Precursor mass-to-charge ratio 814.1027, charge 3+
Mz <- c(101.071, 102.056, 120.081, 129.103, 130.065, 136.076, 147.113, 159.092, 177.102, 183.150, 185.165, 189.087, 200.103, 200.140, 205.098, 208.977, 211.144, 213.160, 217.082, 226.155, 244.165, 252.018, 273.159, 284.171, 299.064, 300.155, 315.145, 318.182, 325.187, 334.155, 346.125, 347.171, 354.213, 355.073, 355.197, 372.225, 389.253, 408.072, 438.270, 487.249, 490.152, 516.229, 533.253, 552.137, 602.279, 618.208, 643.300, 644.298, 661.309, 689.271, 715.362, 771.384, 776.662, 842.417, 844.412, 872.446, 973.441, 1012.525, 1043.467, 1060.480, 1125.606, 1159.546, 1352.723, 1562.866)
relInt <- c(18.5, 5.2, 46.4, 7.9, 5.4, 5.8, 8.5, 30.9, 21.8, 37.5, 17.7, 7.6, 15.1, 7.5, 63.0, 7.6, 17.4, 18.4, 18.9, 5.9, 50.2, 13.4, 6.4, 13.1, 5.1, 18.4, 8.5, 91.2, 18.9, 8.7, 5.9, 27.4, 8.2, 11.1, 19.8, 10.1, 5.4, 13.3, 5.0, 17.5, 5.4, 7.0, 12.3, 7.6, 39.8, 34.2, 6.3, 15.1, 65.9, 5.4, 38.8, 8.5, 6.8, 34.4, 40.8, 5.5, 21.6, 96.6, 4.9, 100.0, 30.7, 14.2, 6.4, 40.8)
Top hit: GFLVTDGSTPINLLGIADC(cam)VLHK, probability 90%
Mods: carbamidomethylation on C19
Chemical formula: C109H178N28O33S
Share of listed intensity explained: 37%
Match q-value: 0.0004
Taxon: Trypanosoma brucei
Annotation: 120.081 imm(F); 129.103 y1-H2O; 147.113 y1; 177.102 a2; 205.098 b2; 284.171 y2; 300.155 int IAD; 318.182 b3; 325.187 int PIN; 438.270 int PINL; 771.384 y6; 842.417 y7; 1012.525 y9; 1125.606 y10; 1352.723 y12; 1562.866 y14

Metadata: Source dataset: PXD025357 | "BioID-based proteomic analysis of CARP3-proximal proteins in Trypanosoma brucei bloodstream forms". organism=Trypanosoma brucei. The study asks which proteins lie close to the flagellar tip protein CARP3, which is needed for social motility and tsetse fly salivary gland colonization in Trypanosoma brucei. Experimental condition: material: cells; time: bloodstream form. Protease used: trypsin. Spectrometer: Q Exactive. Multiply charged fragments may be listed at their singly charged m/z, since the data were charge-deconvoluted.